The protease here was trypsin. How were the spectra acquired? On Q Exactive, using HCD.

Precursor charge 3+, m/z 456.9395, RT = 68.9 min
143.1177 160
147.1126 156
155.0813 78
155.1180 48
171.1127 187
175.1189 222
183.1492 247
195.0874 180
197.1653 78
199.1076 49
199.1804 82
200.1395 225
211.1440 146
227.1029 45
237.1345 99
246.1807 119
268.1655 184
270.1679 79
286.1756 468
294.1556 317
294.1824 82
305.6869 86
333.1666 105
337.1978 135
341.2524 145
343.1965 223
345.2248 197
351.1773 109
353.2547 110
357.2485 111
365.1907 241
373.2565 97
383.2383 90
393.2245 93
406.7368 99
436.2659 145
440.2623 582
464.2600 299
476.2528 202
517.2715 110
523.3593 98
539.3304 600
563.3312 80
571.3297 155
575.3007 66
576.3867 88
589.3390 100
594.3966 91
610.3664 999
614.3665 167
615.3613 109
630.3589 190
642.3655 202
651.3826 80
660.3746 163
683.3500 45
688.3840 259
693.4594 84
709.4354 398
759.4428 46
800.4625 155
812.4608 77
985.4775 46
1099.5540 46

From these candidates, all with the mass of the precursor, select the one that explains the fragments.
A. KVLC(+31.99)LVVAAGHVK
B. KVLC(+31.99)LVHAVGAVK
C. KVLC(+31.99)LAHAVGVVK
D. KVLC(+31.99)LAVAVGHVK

KVLC(+31.99)LAVAVGHVK, choice D. The b and y ions that match come to 8 for A, 6 for B, 8 for C and 14 for D.

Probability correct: 0.90
Fragment annotation:
m/z 147.1126: y1
m/z 246.1807: y2
m/z 383.2383: y3
m/z 440.2623: y4
m/z 539.3304: y5
m/z 270.1679: y5 2+
m/z 610.3664: y6
m/z 305.6869: y6 2+
m/z 709.4354: y7
m/z 341.2524: b3
m/z 476.2528: b4
m/z 589.3390: b5
m/z 660.3746: b6
m/z 759.4428: b7
m/z 211.1440: b2-NH3
m/z 642.3655: b6-H2O
m/z 406.7368: b8-H2O 2+
m/z 143.1177: internal AV-CO
m/z 171.1127: internal AV
m/z 195.0874: internal GH
m/z 237.1345: internal HV
m/z 294.1556: internal VGH
m/z 365.1907: internal AVGH
m/z 393.2245: internal VGHV